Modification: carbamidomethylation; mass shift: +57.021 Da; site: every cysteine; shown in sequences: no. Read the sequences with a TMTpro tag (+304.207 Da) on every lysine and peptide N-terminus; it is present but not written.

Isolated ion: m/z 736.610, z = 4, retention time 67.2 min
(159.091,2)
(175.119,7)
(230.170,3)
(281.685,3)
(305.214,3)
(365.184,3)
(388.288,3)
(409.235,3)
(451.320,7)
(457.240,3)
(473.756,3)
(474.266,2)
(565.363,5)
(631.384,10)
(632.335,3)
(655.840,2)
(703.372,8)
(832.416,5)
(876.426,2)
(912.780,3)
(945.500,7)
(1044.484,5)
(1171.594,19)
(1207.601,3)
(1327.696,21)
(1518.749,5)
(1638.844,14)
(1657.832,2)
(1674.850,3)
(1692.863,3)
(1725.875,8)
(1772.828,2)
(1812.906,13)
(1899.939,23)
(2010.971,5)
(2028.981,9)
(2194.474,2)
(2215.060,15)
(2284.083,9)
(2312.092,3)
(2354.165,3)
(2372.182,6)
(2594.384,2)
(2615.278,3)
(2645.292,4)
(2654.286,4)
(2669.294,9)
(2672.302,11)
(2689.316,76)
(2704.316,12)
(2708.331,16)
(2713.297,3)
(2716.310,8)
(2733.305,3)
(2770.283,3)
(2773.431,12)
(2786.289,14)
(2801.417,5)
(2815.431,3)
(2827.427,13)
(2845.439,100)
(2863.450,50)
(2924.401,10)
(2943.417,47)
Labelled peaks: 159.091 = immonium W; 175.119 = y1; 281.685 = b2++; 305.214 = intact tag; 365.184 = b3++; 409.235 = b4-H3PO4++; 457.240 = y4-NH3; 473.756 = b5-H3PO4++; 474.266 = y4; 631.384 = b3-H3PO4; 632.335 = y6; 655.840 = y12-NH3++; 703.372 = y7; 832.416 = y8; 945.500 = y9; 1044.484 = b5; 1171.594 = y11; 1207.601 = b8-H3PO4; 1327.696 = y12; 1518.749 = b11-H3PO4; 1638.844 = y15; 1674.850 = b12-H3PO4; 1725.875 = y16; 1772.828 = b12; 1812.906 = y17; 1899.939 = y18; 2010.971 = y19-H2O; 2028.981 = y19; 2215.060 = y20; 2284.083 = y21-H3PO4; 2312.092 = b17; 2372.182 = b19-H3PO4; 2943.417 = precursor
ID: TRS(+79.97)WESSSPVDRPELEAASPTTR, moderate, 80% / T(+79.97)RSWESSSPVDRPELEAASPTTR, very low, 20%
Protein: Zinc finger C3HC-type protein 1 (Zc3hc1, Q80YV2)
Location: 351-373
Taxon: Mus musculus
Measured neutral mass: 2942.411 Da

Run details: Species sampled: Mus musculus. Experimental condition: material: chondrocytes; extract: phosphopeptide enriched (Fe-NTA); fraction: 10. Proteins were cut into peptides with trypsin. MS instrument: Orbitrap Fusion Lumos.